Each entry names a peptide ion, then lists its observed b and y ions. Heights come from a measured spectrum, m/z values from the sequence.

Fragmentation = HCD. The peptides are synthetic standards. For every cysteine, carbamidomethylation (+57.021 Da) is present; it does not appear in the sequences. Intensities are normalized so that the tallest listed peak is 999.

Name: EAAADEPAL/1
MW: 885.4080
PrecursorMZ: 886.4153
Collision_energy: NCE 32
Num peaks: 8
201.087 240 b2
203.139 150 y2
272.124 310 b3
300.192 999 y3
343.161 80 b4
429.234 30 y4
458.188 170 b5
587.231 90 b6

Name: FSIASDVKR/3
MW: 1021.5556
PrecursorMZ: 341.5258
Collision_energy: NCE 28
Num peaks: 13
175.119 250 y1
201.645 380 y3^2
235.108 120 b2
259.158 60 y4^2
302.674 310 y5^2
303.214 210 y2
338.193 649 y6^2
394.735 200 y7^2
402.282 220 y3
438.251 160 y8^2
517.309 140 y4
604.341 480 y5
675.378 999 y6

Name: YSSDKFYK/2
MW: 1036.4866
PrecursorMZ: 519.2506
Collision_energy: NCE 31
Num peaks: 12
147.113 839 y1
251.103 500 b2
310.176 180 y2
394.203 180 y6^2
437.719 500 y7^2
457.245 220 y3
585.340 180 y4
700.366 160 y5
728.325 180 b6
787.398 899 y6
874.430 999 y7
891.388 140 b7

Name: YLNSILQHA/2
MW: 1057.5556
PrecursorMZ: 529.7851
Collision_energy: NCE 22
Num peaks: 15
227.114 70 y2
277.155 430 b2
355.172 50 y3
391.198 160 b3
391.711 70 y7^2
448.253 40 y8^2
468.257 260 y4
478.230 50 b4
485.261 50 b8^2
581.341 110 y5
591.314 50 b5
668.373 210 y6
704.398 20 b6
782.416 999 y7
895.500 80 y8

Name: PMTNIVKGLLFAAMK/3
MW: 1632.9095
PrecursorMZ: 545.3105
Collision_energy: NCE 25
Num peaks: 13
147.113 154 y1
229.101 154 b2
278.153 77 y2
489.794 230 y9^2
557.275 307 b5
567.296 230 y5
652.892 77 y12^2
656.344 230 b6
680.380 154 y6
703.415 999 y13^2
768.936 615 y14^2
850.486 384 y8
978.581 154 y9

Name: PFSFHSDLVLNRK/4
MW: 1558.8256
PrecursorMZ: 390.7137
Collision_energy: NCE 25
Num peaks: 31
147.113 30 y1
209.132 10 y3^2
245.128 90 b2
265.674 160 y4^2
303.214 30 y2
308.648 110 b5^2
315.208 80 y5^2
332.160 60 b3
352.164 30 b6^2
361.209 90 y9^3
371.750 120 y6^2
409.677 619 b7^2
410.231 50 y10^3
417.257 599 y3
429.264 60 y7^2
439.242 250 y11^3
466.219 420 b8^2
471.914 60 b12^3
472.780 390 y8^2
479.229 60 b4
488.265 470 y12^3
515.753 40 b9^2
530.341 999 y4
541.309 240 y9^2
614.844 140 y10^2
629.409 170 y5
658.359 200 y11^2
742.493 40 y6
818.347 100 b7
931.431 110 b8
944.552 30 y8

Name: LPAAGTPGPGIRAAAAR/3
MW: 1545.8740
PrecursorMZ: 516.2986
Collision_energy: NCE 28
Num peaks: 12
175.119 12 y1
211.144 100 b2
282.181 62 b3
353.218 37 b4
470.278 25 y10^2
511.287 25 b6
518.804 450 y11^2
569.328 100 y12^2
597.839 474 y13^2
633.357 662 y14^2
668.876 999 y15^2
717.402 212 y16^2

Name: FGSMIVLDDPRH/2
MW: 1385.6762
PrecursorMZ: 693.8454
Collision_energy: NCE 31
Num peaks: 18
156.077 250 y1
205.097 50 b2
292.129 220 b3
409.231 999 y3
423.170 90 b4
482.764 10 y8^2
524.258 40 y4
536.254 80 b5
548.284 10 y9^2
635.322 40 b6
639.284 90 y5
752.369 260 y6
851.437 410 y7
964.521 140 y8
1095.562 20 y9
1182.594 10 y10
1231.614 30 b11
1239.615 10 y11

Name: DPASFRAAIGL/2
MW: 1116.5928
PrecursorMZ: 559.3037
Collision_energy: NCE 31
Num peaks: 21
132.102 290 y1
189.123 899 y2
213.087 529 b2
284.124 470 b3
302.207 110 y3
337.666 10 b6^2
371.156 130 b4
373.185 160 b7^2
408.704 460 b8^2
465.246 90 b9^2
493.756 70 b10^2
501.790 290 y10^2
600.383 130 y6
674.326 50 b6
745.363 90 b7
747.451 430 y7
816.400 599 b8
834.483 999 y8
905.520 699 y9
929.484 529 b9
986.505 210 b10

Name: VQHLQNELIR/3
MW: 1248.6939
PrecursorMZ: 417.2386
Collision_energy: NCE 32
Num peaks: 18
175.119 929 y1
201.147 20 y3^2
228.134 50 b2
239.642 40 b4^2
288.203 949 y2
303.672 50 b5^2
360.693 40 b6^2
365.193 679 b3
401.287 999 y3
478.277 180 b4
511.791 110 y8^2
530.330 420 y4
606.336 150 b5
644.373 609 y5
720.379 120 b6
772.431 250 y6
849.421 30 b7
885.515 270 y7

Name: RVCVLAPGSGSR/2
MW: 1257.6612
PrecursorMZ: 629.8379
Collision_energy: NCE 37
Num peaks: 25
175.119 569 y1
256.177 50 b2
262.151 40 y2
280.643 10 y6^2
316.162 10 y7^2
319.172 70 y3
350.202 30 b6^2
406.204 50 y4
416.207 80 b3
463.226 40 y5
499.266 40 b10^2
515.276 180 b4
560.279 559 y6
628.360 420 b5
631.316 410 y7
699.397 999 b6
744.400 440 y8
796.450 10 b7
843.468 220 y9
853.471 150 b8
940.503 90 b9
997.525 120 b10
1003.499 490 y10
1084.557 120 b11
1102.567 440 y11

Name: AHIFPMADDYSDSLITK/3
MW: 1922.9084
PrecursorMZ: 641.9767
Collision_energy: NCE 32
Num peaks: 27
147.113 120 y1
209.103 360 b2
248.160 410 y2
283.658 120 b5^2
322.187 679 b3
349.178 20 b6^2
361.245 200 y3
384.697 80 b7^2
442.210 20 b8^2
463.745 50 y8^2
469.256 789 b4
474.329 80 y4
499.724 10 b9^2
561.361 240 y5
566.309 280 b5
676.388 380 y6
697.349 480 b6
728.337 10 y13^2
763.420 999 y7
768.386 150 b7
883.413 80 b8
926.483 270 y8
998.440 400 b9
1041.510 140 y9
1156.537 140 y10
1161.503 30 b10
1227.574 80 y11